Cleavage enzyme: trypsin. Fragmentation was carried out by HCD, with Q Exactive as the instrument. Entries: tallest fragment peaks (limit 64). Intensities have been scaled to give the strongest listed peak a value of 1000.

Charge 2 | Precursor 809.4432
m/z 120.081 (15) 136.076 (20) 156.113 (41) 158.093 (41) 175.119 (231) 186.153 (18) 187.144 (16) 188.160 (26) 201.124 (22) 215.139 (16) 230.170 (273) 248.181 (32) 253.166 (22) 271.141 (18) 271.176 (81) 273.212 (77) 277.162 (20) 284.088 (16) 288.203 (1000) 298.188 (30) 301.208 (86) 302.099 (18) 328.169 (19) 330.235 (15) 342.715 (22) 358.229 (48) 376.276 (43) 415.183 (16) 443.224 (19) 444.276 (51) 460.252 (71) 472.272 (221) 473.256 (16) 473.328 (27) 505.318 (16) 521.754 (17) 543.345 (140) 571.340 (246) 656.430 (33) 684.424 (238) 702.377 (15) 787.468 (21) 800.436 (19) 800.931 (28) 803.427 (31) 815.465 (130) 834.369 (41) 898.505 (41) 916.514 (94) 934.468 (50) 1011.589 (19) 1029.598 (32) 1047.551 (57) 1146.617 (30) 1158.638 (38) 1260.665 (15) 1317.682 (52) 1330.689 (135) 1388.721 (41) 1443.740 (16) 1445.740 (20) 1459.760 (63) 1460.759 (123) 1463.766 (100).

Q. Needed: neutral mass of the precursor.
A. Multiplying (m/z − 1.00728) by 2 gives a neutral mass of 1616.872 Da.

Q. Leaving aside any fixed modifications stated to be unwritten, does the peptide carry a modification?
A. Yes - a TMT 6/10/11-plex tag on the N-terminus.

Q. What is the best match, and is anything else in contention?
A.
1. [TMT6plex]-AGNVLMTLEGDIR: 0.99

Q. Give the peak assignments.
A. 175.119 (y1); 288.203 (y2); 460.252 (y4); 702.377 (y6); 803.427 (y7); 934.468 (y8); 1047.551 (y9); 1146.617 (y10); 1260.665 (y11); 1317.682 (y12); 301.208 (b1); 358.229 (b2); 472.272 (b3); 571.340 (b4); 684.424 (b5); 815.465 (b6); 916.514 (b7); 1029.598 (b8); 1158.638 (b9); 1330.689 (b11); 158.093 (y1-NH3); 271.176 (y2-NH3); 443.224 (y4-NH3); 898.505 (b7-H2O); 1011.589 (b8-H2O); 273.212 (a1); 330.235 (a2); 444.276 (a3); 543.345 (a4); 656.430 (a5); 787.468 (a6); 800.436 (precursor-H2O^2); 800.931 (precursor-NH3^2); 187.144 (internal TL-CO); 215.139 (internal TL); 271.141 (internal GNV); 284.088 (internal EGD-H2O); 302.099 (internal EGD); 415.183 (internal LEGD); 230.170 (tag ion)

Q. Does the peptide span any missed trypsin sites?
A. Zero missed sites.

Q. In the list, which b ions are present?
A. b1, b2, b3, b4, b5, b6, b7, b8, b9 and b11.